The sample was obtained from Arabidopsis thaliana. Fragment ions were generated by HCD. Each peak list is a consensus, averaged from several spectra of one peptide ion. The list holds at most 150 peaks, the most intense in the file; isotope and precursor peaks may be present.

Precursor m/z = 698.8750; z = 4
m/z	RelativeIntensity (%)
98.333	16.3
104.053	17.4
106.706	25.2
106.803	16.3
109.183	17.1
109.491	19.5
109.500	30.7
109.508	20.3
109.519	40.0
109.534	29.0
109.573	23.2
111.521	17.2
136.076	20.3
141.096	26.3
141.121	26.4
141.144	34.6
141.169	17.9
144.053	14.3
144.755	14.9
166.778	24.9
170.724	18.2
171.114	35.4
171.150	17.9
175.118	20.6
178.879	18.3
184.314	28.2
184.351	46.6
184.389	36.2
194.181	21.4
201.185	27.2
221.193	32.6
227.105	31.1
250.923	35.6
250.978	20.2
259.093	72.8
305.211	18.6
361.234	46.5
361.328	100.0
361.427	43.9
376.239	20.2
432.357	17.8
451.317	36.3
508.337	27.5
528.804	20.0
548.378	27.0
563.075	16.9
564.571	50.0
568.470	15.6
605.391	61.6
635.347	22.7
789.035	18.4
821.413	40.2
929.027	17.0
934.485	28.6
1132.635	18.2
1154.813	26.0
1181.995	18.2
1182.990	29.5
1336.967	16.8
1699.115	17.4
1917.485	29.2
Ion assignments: y1 at 451.317 | y2 at 508.337 | y3 at 605.391 | b3 at 635.347 | b5 at 821.413 | immonium M at 104.053 | whole tag at 305.211
Likeliest peptide: (itraq8)-C(cam)GLGELVLPENEPGSSIMPGK(itraq8), probability 90%
Elemental formula: C107[13C]14H202N30[15N]2O38S2 | Bonds covered: 5 of 20 | Residues whose order the peaks leave open: C1-L3, G4-E5, L6-M18